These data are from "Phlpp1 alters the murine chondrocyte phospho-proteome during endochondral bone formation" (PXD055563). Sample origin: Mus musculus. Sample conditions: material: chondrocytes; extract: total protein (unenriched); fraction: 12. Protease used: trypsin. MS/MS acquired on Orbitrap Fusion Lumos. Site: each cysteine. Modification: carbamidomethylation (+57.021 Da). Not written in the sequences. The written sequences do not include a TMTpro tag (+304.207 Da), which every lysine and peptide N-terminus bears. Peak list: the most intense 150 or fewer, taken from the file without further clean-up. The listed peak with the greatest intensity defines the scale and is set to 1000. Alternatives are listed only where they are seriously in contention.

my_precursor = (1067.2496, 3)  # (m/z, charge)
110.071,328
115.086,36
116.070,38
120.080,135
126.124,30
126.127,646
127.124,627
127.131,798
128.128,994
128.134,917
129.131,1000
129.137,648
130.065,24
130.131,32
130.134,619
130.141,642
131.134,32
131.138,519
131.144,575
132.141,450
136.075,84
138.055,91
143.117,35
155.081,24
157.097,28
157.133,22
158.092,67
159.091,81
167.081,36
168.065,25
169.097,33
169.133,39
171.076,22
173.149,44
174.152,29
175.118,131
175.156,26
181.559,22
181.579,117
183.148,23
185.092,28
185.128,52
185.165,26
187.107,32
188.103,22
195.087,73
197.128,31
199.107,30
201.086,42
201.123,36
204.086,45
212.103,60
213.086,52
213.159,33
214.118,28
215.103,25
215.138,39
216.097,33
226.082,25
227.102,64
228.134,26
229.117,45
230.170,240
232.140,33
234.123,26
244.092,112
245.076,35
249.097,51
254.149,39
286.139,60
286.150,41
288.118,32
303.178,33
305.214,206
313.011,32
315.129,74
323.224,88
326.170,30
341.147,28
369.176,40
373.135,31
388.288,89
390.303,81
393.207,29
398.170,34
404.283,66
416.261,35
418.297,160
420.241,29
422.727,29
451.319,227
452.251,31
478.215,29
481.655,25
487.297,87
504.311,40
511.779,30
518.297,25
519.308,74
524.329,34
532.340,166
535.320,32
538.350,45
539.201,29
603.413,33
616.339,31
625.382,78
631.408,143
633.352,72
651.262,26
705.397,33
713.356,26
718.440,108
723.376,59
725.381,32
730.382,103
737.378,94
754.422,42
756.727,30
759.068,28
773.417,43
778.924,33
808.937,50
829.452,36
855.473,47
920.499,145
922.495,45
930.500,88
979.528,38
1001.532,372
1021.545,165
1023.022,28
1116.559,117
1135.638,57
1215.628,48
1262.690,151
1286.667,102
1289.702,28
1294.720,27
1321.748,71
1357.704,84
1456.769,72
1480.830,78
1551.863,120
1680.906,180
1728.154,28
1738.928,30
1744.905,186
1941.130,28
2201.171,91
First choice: LNVSSDTIQHGVEGLTYLLTESSK (confidence 99%)
Modified residues: only the fixed ones | Chemical formula: C128[13C]14H233N31[15N]4O47 | Monoisotopic mass: 3198.7269 Da | Intensity explained: 64% | Protein match: COMM domain-containing protein 2 (Commd2, Q8BXC6) | Protein positions: 51-74 | Organism: Mus musculus | Observed mass: 3198.727 Da
What each peak is: {"129.131": "reporter", "128.128": "reporter", "128.134": "reporter", "127.131": "reporter", "129.137": "reporter", "126.127": "reporter", "130.141": "reporter", "127.124": "reporter", "130.134": "reporter", "131.144": "reporter", "131.138": "reporter", "132.141": "reporter", "110.071": "imm H", "451.319": "y1", "305.214": "whole tag", "532.340": "b2", "1021.545": "b7", "418.297": "b1", "1262.690": "b9", "920.499": "b6", "631.408": "b3", "718.440": "b4", "136.075": "imm Y", "390.303": "a1", "625.382": "y3", "1456.769": "b11", "286.139": "internal GVE", "855.473": "y5", "538.350": "y2", "754.422": "y4", "603.413": "a3", "130.131": "reporter", "131.134": "reporter", "126.124": "reporter"}